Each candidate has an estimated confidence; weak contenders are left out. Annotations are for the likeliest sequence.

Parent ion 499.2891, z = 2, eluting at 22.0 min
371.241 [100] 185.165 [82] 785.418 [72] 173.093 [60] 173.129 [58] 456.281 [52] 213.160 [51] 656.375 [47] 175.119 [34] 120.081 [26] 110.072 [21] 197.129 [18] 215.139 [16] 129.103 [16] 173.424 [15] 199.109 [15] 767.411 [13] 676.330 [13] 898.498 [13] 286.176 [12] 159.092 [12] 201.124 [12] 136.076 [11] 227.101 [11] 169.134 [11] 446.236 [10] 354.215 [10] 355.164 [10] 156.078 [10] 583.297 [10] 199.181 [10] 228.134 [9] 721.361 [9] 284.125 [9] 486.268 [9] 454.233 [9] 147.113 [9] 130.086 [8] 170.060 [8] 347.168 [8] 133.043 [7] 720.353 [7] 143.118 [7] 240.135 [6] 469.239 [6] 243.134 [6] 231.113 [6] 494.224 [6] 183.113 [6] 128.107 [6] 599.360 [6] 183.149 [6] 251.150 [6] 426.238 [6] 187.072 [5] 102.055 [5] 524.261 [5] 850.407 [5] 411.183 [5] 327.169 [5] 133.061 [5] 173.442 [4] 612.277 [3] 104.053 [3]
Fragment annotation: 175.12 = y(1)+, 371.24 = y(3)+, 486.27 = y(4)+, 656.38 = y(6)+, 785.42 = y(7)+, 898.50 = y(8)+, 213.16 = b(2)+, 354.22 = y(3)-NH3+, 469.24 = y(4)-NH3+, 767.41 = y(7)-H2O+, 185.17 = a(2)+, 169.13 = int PV-CO, 187.07 = int EG, 197.13 = int PV, 215.14 = int LE-CO, 243.13 = int LE, 102.06 = immonium E
Top hit: VLEGLDPVR (confident)
Modifications: none
Chemical formula: C44H76N12O14
Calculated monoisotopic mass: 996.5604 Da
Error: +3.3 ppm
Explained intensity: 47%
Bonds covered: 6 of 8
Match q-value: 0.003
Termini: one end was not made by the enzyme
Order not shown by the fragments: G4-L5, P7-V8

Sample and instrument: The origin of the sample is Arabidopsis thaliana. Conditions of this sample: strain: T87 cell line; material: cultured cells; genotype: stably expressing 3xFLAG-10xHis-NRPE1 and GFP; extract: anti-FLAG affinity purified Pol V complex; medium: JPL3 medium. Proteins were subjected to digestion with trypsin. The instrument was Q Exactive, and the fragmentation method was HCD.